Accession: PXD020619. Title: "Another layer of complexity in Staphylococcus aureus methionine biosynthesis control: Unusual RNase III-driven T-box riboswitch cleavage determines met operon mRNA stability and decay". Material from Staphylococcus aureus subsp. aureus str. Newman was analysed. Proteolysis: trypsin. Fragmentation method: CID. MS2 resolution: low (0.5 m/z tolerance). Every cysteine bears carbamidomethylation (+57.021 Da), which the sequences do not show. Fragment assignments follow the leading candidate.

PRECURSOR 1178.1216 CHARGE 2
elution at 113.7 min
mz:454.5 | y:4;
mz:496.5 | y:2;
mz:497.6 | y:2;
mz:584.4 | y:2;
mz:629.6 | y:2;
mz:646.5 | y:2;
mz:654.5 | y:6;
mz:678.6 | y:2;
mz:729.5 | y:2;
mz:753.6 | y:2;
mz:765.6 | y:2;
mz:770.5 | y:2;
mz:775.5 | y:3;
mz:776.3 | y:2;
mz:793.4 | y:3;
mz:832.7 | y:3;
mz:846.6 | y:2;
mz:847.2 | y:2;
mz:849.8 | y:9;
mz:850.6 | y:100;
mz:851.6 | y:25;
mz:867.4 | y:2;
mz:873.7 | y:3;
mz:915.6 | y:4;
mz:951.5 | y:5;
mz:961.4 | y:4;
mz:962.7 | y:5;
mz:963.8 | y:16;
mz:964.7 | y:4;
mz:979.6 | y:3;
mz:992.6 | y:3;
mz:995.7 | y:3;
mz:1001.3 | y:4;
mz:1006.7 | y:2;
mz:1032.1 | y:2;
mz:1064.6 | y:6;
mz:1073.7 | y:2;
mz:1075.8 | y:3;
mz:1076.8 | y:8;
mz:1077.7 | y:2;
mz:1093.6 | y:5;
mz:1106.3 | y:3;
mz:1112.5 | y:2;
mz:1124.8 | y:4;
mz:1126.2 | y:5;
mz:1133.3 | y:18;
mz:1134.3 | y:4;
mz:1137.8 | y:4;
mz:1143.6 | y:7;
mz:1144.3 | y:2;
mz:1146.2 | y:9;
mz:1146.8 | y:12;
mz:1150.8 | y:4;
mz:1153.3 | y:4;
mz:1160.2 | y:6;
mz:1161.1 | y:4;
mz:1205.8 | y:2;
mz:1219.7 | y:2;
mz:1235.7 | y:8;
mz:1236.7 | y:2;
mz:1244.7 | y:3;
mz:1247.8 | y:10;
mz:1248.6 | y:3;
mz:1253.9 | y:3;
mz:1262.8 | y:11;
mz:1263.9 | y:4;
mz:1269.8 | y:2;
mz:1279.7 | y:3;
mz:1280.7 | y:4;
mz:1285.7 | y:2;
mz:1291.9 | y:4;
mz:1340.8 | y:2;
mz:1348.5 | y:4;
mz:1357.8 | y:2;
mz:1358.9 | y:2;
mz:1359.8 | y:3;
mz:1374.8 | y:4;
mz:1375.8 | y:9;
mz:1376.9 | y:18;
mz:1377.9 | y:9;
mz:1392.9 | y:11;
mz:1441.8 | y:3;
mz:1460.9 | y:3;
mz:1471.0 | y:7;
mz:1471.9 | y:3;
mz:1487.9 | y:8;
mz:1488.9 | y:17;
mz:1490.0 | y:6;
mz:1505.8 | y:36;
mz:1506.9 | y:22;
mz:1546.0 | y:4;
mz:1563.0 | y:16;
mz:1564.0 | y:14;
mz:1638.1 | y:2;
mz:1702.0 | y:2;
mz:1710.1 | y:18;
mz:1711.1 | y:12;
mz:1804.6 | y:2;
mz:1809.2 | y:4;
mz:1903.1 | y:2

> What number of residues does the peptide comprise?
Its length is 22 residues.

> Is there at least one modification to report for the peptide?
Yep: oxidation on M3 and a heavy SILAC label on K22.

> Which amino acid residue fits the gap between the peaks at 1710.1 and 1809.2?
Measured gap 99.1 versus residue mass 99.1: a match to valine (V).

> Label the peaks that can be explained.
454.5: y4, 629.6: b6-NH3, 646.5: b6, 654.5: y6, 753.6: y7, 765.6: a7, 775.5: b7-H2O, 776.3: b7-H2O isotope, 793.4: b7, 850.6: y8 or b8, 962.7: b9-NH3, 963.8: y9, 964.7: y9 isotope, 979.6: b9, 1076.8: y10, 1077.7: y10 isotope, 1093.6: b10, 1150.8: b11, 1205.8: y11, 1262.8: y12, 1263.9: y12 isotope, 1279.7: b12, 1359.8: y13-NH3, 1374.8: b13-H2O, 1375.8: b13-NH3, 1376.9: y13, 1377.9: y13 isotope, 1392.9: b13, 1487.9: b14-H2O or y14-H2O, 1488.9: b14-NH3 or y14-NH3, 1505.8: y14 or b14, 1546.0: y15-NH3, 1563.0: y15, 1564.0: y15 isotope, 1702.0: b16, 1710.1: y16, 1711.1: y16 isotope, 1809.2: y17

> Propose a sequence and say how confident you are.
  IGM[+15.9949]TQVFGENGELIPVTVVEAK[+8.0142]	0.99

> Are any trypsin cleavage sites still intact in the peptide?
None were missed.

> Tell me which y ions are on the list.
y4, y6, y7, y9, y10, y11, y12, y13, y15, y16 and y17.